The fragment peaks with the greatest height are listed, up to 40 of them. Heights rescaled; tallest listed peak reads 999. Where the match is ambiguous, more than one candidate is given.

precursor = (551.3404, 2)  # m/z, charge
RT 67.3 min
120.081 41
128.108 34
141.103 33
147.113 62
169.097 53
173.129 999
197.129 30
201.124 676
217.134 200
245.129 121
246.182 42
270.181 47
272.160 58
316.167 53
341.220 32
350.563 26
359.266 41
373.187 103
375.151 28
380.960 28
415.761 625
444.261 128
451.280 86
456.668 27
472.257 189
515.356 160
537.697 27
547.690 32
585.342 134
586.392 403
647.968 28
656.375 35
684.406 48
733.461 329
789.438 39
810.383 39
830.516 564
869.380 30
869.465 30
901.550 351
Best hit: SIAPFAGVIVK
Estimated confidence: 0.90
Modifications: none | Elemental formula: C53H88N12O13 | Precursor error: +6.2 ppm | Share of listed intensity explained: 90% | Protein: Efflux transporter periplasmic adaptor subunit (THSYN_13845, A0A2K8U8Q1) | Taxon: Candidatus Thiodictyon
Peak annotations:
mz,ion
147.113,y1
246.182,y2
359.266,y3
515.356,y5
586.392,y6
733.461,y7
830.516,y8
415.761,y8²⁺
901.550,y9
451.280,y9²⁺
201.124,b2
272.160,b3
173.129,a2
141.103,int AP-CO
169.097,int AP
217.134,int PF-CO
245.129,int PF
270.181,int GVI
316.167,int APF
341.220,int AGVI
373.187,int PFAG
472.257,int PFAGV
585.342,int PFAGVI
120.081,immonium F

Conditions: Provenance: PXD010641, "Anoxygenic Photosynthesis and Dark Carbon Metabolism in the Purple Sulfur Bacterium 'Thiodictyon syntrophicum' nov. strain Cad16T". organism=Candidatus Thiodictyon syntrophicum str. Cad16. Experimental condition: strain: Cad16T; genome: GCA_002813775.1; material: cells from in situ dialysis bag culture; medium: autotrophic Pfennig's medium II; setting: Lake Cadagno chemocline, in situ. Proteins were subjected to digestion with trypsin. Run on Q Exactive, fragmented with HCD.